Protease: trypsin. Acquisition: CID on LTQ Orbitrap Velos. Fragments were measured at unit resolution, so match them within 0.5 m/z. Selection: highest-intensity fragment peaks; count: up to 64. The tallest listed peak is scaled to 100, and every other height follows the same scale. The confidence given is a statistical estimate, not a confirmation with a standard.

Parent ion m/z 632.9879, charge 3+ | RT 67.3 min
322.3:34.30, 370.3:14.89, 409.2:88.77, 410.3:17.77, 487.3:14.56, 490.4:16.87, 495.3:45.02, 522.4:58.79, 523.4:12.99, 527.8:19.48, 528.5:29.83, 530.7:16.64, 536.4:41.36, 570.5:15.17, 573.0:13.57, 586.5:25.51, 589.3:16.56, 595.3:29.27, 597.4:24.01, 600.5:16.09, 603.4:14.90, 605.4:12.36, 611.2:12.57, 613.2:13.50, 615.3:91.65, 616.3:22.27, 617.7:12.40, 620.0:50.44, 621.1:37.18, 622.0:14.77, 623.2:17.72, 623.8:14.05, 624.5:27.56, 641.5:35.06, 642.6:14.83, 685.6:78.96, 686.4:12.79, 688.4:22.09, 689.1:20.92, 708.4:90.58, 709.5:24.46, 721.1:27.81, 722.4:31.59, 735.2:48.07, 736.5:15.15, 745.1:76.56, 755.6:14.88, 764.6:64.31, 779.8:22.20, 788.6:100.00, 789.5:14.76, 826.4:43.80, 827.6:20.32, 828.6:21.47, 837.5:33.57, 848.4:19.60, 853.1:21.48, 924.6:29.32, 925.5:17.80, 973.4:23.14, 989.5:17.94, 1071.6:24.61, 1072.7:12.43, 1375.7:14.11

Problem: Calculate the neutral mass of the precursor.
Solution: 1895.942 Da = 3 × (m/z − 1.00728).

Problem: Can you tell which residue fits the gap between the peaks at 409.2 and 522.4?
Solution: The step is 113.2; leucine or isoleucine (L/I) has residue mass 113.1 and matches it.

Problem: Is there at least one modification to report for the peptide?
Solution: Modifications to report: none.

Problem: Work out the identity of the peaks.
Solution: {"322.3": "y2", "409.2": "y3", "522.4": "y4", "708.4": "y6", "837.5": "y7", "924.6": "y8", "1071.6": "y9", "536.4": "y9²⁺", "600.5": "y10²⁺", "685.6": "y12²⁺", "721.1": "y13²⁺", "764.6": "y14²⁺", "828.6": "y15²⁺", "370.3": "b4", "528.5": "b6", "641.5": "b7", "826.4": "b9", "973.4": "b10", "487.3": "b10²⁺", "595.3": "b12²⁺", "1375.7": "b14", "688.4": "b14²⁺", "745.1": "b15²⁺", "788.6": "b16²⁺", "755.6": "y14-H2O²⁺", "624.5": "b7-NH3", "586.5": "b12-H2O²⁺", "853.1": "b17-H2O²⁺", "410.3": "y3 13C", "523.4": "y4 13C", "642.6": "b7 13C", "709.5": "y6 13C", "827.6": "b9 13C", "925.5": "y8 13C", "1072.7": "y9 13C"}

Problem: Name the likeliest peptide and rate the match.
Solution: GLAQSALGQFSEADLSFR (prob. 99%)

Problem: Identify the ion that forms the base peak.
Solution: At m/z 788.6: b16²⁺, corresponding to the first 16 residues (GLAQSALGQFSEADLS), charge 2+.

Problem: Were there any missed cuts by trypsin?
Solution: No missed cleavages.

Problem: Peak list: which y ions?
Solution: y2, y3, y4, y6, y7, y8, y9, y10, y12, y13, y14 and y15.